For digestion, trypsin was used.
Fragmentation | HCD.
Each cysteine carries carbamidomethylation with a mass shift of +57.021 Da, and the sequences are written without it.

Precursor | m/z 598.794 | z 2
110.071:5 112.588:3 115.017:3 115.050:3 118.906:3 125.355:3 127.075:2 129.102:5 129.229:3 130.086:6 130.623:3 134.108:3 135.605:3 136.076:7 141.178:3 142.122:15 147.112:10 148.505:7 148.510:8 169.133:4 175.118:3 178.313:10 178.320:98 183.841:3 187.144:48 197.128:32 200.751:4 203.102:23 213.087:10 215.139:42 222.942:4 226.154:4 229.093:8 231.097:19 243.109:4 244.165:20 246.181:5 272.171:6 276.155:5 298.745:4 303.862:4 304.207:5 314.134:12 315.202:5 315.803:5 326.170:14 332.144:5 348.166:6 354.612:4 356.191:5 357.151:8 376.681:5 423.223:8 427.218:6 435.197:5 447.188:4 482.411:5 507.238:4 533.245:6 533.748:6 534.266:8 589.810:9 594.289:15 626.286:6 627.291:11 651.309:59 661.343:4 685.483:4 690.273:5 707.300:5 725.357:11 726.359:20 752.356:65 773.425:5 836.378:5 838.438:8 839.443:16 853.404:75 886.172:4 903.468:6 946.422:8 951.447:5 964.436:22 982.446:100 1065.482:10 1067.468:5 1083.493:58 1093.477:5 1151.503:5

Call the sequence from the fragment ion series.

Precursor m/z 598.794 at 2+ works out to 1195.573 Da neutral mass.

The y ions, taken from the C-terminus, build up from water plus a proton (19.018):
y1 147.112: +128.094 = K
y2 276.155: +129.043 = E
y3 423.223: +147.068 = F
y5 594.289: +171.066 = a mass that would fit G + N
y6 651.309: +57.020 = G
y7 752.356: +101.047 = T
y8 853.404: +101.048 = T
y9 982.446: +129.042 = E
y10 1083.493: +101.047 = T
Last y ion to whole peptide (MH+): 113.09 = L/I

The steps fix LTETTG<gap 171.066>FEK, where a mass stands for residues that they leave open. Mass does not tell L from I, so L stands for either.

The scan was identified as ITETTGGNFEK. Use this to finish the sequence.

GN accounts for the 171.066 gap (calc. 171.064).
Total: 1195.572 Da calculated, 1195.573 Da from the precursor.

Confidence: 0.99
Fragment assignments: 982.446 is y9 | 853.404 is y8 | 752.356 is y7 | 651.309 is y6 | 1083.493 is y10 | 187.144 is a2 | 215.139 is b2 | 197.128 is b2-H2O | 203.102 is internal-TT | 964.436 is y9-H2O | 231.097 is internal-TE | 594.289 is y5 | 326.170 is b3-H2O | 314.134 is internal-TET-H2O | 213.087 is internal-TE-H2O | 1065.482 is y10-H2O | 147.112 is y1 | 423.223 is y3 | 130.086 is y1-NH3 | 533.748 is y10-H2O 2+ iso1 | 533.245 is y10-H2O 2+ | 427.218 is b4-H2O | 376.681 is y7 2+ | 332.144 is internal-TET | 129.102 is y1-H2O | 836.378 is y8-NH3 | 276.155 is y2 | 115.050 is internal-GG
Likely interfering peptide: NGGQLVNSYSR, 2+, precursor 597.80. Ions: 175.118 is y1 | 229.093 is b3 | 357.151 is b4 | 626.286 is y5 | 725.357 is y6 | 838.438 is y7